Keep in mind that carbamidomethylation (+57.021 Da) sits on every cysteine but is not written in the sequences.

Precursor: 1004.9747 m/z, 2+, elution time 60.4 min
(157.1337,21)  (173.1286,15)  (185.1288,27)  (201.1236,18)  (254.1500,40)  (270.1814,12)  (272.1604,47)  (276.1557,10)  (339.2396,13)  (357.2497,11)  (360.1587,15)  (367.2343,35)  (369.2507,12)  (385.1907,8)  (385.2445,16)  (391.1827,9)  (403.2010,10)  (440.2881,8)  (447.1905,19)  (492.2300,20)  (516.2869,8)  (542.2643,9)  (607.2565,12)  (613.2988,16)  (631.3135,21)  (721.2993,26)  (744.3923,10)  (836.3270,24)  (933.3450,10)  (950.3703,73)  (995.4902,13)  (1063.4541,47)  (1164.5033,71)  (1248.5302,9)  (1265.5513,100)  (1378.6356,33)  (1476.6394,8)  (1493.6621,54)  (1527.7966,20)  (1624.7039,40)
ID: ALSLMDLTTLNDNDTDEK 99%
Formula: C82H137N21O35S
Error: +2.1 ppm
Backbone bonds with an ion: 15 of 17
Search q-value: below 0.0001
Protein: Deoxyribose-phosphate aldolase (deoC, Q7N932)
Position in protein: 11-28
Species: Photorhabdus laumondii
Stretches of unproven order: A1-L2, E17-K18
Annotation: a2 157.1337, internal LS-28 173.1286, b2 185.1288, internal LS 201.1236, b3-18 254.1500, b3 272.1604, y2 276.1557, a4 357.2497, internal LMD 360.1587, b4-18 367.2343, b4 385.2445, y3 391.1827, internal SLMD 447.1905, y4 492.2300, b5 516.2869, y5 607.2565, b6-18 613.2988, b6 631.3135, y6 721.2993, b7 744.3923, y7 836.3270, y8-17 933.3450, y8 950.3703, y9 1063.4541, y10 1164.5033, y11-17 1248.5302, y11 1265.5513, y12 1378.6356, y13-17 1476.6394, y13 1493.6621, y14 1624.7039

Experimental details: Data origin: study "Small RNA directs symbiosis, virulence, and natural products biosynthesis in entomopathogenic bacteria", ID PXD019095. Sampled organism(s): Photorhabdus laumondii. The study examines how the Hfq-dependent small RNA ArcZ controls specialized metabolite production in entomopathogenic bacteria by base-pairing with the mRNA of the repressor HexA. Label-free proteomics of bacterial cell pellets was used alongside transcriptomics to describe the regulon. Digested with trypsin. MS used: Q Exactive.